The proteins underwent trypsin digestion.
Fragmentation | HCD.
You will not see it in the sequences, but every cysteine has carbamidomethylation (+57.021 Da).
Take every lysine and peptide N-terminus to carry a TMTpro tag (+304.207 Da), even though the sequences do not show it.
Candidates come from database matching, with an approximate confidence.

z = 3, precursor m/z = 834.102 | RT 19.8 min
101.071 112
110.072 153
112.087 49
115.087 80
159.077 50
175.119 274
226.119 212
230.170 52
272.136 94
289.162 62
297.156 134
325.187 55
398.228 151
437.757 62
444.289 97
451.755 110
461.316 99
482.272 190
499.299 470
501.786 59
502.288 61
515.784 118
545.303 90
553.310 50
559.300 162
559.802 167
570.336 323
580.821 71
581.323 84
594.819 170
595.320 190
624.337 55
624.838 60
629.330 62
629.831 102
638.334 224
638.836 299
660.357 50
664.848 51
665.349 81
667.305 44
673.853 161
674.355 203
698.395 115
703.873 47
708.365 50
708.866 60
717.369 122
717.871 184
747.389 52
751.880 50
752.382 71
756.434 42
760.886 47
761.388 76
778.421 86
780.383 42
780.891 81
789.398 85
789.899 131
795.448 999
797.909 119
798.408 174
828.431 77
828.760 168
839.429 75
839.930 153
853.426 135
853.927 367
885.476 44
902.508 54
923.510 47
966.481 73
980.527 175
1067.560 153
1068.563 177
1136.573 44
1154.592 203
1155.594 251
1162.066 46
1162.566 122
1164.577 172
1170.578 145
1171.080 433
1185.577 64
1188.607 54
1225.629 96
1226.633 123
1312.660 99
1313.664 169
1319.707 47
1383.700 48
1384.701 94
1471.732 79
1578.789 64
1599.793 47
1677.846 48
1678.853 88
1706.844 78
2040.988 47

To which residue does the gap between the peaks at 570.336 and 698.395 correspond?
A residue mass of 128.059, that of glutamine (Q), matches the observed gap of 128.059.

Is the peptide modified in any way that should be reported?
No reportable modification.

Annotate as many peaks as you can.
mz,ion
175.12,y1
289.16,y2
499.30,y4
570.34,y5
698.40,y6
795.45,y7
398.23,y7^2
923.51,y8
980.53,y9
1067.56,y10
1154.59,y11
1225.63,y12
1312.66,y13
1383.70,y14
461.32,b1
902.51,b5
451.76,b5^2
515.78,b6^2
559.30,b7^2
594.82,b8^2
638.33,b9^2
673.85,b10^2
717.37,b11^2
760.89,b12^2
789.40,b13^2
853.43,b14^2
272.14,y2-NH3
482.27,y4-NH3
553.31,y5-NH3
778.42,y7-NH3
1136.57,y11-H2O
756.43,b4-NH3
885.48,b5-NH3
629.33,b9-H2O^2
664.85,b10-H2O^2
708.37,b11-H2O^2
751.88,b12-H2O^2
780.89,b13-NH3^2
828.43,prec-NH3^3
159.08,internal-SA
226.12,internal-QP
297.16,internal-PQA
325.19,internal-PLN
101.07,immonium Q
112.09,immonium R-NH3
559.80,b7^2 iso1
595.32,b8^2 iso1
638.84,b9^2 iso1
665.35,b10-H2O^2 iso1
674.36,b10^2 iso1
708.87,b11-H2O^2 iso1
717.87,b11^2 iso1
752.38,b12-H2O^2 iso1
761.39,b12^2 iso1
789.90,b13^2 iso1
828.76,prec-NH3^3 iso1
1068.56,y10 iso1
1155.59,y11 iso1
1226.63,y12 iso1

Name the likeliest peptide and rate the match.
RPSQEQSASASSGQPQAPLNR
Probability correct: 0.99
Next best: none